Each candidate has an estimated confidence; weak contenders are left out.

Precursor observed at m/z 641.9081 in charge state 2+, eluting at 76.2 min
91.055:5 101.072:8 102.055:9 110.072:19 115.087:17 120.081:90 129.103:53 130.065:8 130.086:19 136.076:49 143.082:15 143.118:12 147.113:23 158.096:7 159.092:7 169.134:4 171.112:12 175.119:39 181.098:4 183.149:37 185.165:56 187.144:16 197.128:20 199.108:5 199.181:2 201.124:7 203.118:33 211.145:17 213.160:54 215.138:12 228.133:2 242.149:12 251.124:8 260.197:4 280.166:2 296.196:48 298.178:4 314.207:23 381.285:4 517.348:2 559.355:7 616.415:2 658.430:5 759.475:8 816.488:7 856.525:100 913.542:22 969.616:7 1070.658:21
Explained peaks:
856.525  y8
185.165  a2
213.160  b2
296.196  b3-H2O
175.119  y1
314.207  b3
1070.658  y10
759.475  y7
559.355  y5
158.096  y1-NH3
969.616  y9
658.430  y6
298.178  internal-PTV
280.166  internal-PTV-H2O
Sequence: VLTLPTVLTLGR - 50%; else VITLPTVLTLGR - 50%
Measured neutral mass: 1281.802 Da

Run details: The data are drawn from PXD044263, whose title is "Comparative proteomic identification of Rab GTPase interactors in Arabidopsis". Material from Arabidopsis thaliana was analysed. The sample: strain: Col-0; material: roots; treatment: naphthyl acetic acid; dose: 5 µM; time: 3 days after treatment (17 days growth); medium: 0.3x Murashige and Skoog, 1% sucrose, liquid; extract: anti-GFP co-immunoprecipitation of crosslinked microsomes. Proteolytic enzyme: trypsin. Instrument | Q Exactive.